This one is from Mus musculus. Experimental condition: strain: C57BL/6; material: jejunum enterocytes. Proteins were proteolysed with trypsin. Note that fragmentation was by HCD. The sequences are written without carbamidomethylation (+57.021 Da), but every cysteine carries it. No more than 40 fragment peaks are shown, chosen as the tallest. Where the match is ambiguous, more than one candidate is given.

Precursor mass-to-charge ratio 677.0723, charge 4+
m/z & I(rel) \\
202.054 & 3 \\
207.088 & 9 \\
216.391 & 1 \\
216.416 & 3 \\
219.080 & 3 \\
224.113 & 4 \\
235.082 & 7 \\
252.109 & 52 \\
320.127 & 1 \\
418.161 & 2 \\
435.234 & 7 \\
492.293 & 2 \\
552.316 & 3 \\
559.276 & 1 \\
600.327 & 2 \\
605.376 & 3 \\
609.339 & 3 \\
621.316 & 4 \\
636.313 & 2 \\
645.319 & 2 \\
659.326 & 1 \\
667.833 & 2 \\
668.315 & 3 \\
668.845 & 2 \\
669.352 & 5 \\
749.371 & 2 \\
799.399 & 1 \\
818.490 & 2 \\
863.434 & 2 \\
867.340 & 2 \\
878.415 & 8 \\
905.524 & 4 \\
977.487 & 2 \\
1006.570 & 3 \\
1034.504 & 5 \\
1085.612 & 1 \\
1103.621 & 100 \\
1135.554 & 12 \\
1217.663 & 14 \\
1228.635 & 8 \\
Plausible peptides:
1) LRQLEDERNSLQDQLDEEM[Oxidation]EAK, probability 0.60
2) anything else, probability 0.40
Peak labels:
y5-64 559.28
b10(2+) 621.32
b13(2+) 799.40
b14(2+) 863.43
y7 867.34
b16(2+) 977.49
Probable second peptide in the scan: HNPTSNVLFLGR (2+), giving b2 252.11, y4 492.29, y5 605.38, y7 818.49, y8 905.52, y9 1006.57, y10 1103.62, y11 1217.66